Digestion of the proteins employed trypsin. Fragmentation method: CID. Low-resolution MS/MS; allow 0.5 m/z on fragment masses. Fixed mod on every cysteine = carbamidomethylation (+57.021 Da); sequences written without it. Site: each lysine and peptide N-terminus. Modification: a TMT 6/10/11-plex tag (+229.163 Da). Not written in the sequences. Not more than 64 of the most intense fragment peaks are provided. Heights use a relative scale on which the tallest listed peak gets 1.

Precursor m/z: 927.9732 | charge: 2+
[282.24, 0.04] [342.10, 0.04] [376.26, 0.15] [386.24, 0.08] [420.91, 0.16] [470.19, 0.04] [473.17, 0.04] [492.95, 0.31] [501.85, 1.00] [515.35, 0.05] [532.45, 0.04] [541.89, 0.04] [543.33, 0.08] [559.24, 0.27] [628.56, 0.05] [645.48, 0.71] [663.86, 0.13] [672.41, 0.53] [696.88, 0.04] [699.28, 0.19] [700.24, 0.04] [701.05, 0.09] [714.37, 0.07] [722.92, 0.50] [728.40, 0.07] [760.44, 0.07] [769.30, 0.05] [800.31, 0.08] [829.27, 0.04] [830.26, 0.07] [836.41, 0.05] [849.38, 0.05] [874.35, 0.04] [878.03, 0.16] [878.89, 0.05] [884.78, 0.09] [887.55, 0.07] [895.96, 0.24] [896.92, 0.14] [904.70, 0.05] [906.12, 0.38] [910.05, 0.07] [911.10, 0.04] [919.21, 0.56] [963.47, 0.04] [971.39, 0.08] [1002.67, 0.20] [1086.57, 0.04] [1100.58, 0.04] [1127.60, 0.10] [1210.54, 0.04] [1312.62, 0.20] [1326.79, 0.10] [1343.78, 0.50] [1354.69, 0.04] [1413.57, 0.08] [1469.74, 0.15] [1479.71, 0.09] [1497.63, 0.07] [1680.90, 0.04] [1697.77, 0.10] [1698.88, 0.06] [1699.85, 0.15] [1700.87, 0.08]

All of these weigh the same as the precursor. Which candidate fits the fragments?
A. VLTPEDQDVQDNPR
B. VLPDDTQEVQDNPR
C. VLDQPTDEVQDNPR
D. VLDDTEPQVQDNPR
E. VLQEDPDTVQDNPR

A

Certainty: 0.99
Identified fragments:
y(3)+: 386.24
a(3)+: 515.35
b(3)+: 543.33
y(6)+: 728.40
b(5)+: 769.30
b(6)+: 884.78
precursor-H2O++: 919.21
y(8)+: 971.39
y(9)+: 1086.57
b(8)+: 1127.60
y(11)+: 1312.62
a(10)+: 1326.79
b(10)+: 1354.69
y(12)+: 1413.57
b(11)+: 1469.74
b(13)+: 1680.90